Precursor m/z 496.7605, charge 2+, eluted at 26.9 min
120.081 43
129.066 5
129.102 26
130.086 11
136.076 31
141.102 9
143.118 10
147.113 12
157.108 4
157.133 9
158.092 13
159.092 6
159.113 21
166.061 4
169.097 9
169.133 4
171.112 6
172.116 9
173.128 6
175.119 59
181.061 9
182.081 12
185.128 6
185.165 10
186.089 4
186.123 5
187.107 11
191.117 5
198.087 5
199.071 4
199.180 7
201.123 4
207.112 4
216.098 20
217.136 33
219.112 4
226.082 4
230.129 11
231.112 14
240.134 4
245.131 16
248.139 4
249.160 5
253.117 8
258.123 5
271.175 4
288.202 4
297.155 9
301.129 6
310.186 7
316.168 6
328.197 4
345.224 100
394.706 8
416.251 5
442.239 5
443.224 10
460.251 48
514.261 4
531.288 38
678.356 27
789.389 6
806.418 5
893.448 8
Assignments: 175.119: y1 +R | 288.202: y2 +L | 345.224: y3 +G | 460.251: y4 +N[Deamidated] | 531.288: y5 +A | 678.356: y6 +F | 806.418: y7 +Q | 893.448: y8 +S | 187.107: b2 +VS | 157.108: y1-18 | 158.092: y1-17 | 271.175: y2-17 | 328.197: y3-17 | 442.239: y4-18 | 443.224: y4-17 | 514.261: y5-17 | 789.389: y7-17 | 169.097: b2-18 | 297.155: b3-18 | 159.113: a2 | 143.118: int GL-28 | 171.112: int GL | 191.117: int FA-28 | 198.087: int SQ-18 | 216.098: int SQ | 219.112: int FA | 120.081: F immonium
Suggested sequence: VSQFAN[Deamidated]GLR - 99%
PTMs: deamidation on N6
Chemical formula: C43H69N13O14
Matched intensity: 59%
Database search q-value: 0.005

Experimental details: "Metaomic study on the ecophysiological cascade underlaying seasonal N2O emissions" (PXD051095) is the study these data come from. Bead-beating in TEAB/NaDOC/B-PER, TCA precipitation, urea, DTT/IAA, trypsin digestion, HLB SPE; nanoLC C18 150-min gradient on Q Exactive Plus, DDA top10 HCD. Conditions of this sample: organism: wastewater treatment plant microbial community; extract: total protein, tryptic peptides. Proteins were proteolysed with trypsin. Acquisition: HCD on Q Exactive Plus.